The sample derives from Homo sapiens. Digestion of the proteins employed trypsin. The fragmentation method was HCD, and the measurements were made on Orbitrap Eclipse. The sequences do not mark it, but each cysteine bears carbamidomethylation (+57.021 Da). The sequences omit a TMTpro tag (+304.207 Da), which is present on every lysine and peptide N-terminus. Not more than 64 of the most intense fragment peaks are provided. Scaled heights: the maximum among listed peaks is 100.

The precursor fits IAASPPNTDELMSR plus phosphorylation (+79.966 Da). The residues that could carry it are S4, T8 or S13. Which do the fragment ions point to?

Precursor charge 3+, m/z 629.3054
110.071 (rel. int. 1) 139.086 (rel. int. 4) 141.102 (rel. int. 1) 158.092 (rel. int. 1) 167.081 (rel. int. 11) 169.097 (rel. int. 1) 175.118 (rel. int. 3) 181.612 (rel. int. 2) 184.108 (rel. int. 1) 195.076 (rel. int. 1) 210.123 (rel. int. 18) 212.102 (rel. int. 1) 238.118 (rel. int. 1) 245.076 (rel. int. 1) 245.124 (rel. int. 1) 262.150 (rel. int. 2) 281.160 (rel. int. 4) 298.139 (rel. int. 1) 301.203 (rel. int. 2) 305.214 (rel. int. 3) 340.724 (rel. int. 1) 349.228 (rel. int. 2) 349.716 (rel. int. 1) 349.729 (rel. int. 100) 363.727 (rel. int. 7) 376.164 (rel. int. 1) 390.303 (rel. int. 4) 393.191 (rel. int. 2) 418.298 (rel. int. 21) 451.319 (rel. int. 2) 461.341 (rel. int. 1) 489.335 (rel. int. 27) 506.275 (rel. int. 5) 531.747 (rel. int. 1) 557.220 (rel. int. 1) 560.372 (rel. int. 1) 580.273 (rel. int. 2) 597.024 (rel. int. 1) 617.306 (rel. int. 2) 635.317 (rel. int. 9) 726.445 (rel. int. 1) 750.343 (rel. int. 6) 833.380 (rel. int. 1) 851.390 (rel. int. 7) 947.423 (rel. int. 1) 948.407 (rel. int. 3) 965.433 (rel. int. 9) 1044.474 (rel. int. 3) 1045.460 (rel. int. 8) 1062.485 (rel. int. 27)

The modified site is S4, giving IAAS[Phospho]PPNTDELMSR. Compatible with y7 at 851.390, y8 at 965.433 and y9 at 1062.485: S4. Not compatible: T8. The ions y5 at 635.317, y8 at 965.433 and y9 at 1062.485 fit S4 and not S13.

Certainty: 0.99
Ion assignments: {"158.092": "y1-NH3", "175.118": "y1", "184.108": "internal PN-CO", "212.102": "internal PN", "245.076": "internal DE", "245.124": "y2-NH3", "262.150": "y2", "305.214": "intact tag", "376.164": "y3-NH3", "390.303": "a1", "393.191": "y3", "418.298": "b1", "461.341": "a2", "489.335": "b2", "506.275": "y4", "531.747": "y9^2", "557.220": "internal PNTDE", "560.372": "b3", "580.273": "y10^2", "617.306": "y5-H2O", "635.317": "y5", "726.445": "b5-H3PO4", "750.343": "y6", "833.380": "y7-H2O", "851.390": "y7", "947.423": "y8-H2O", "948.407": "y8-NH3", "965.433": "y8", "1044.474": "y9-H2O", "1045.460": "y9-NH3", "1062.485": "y9"}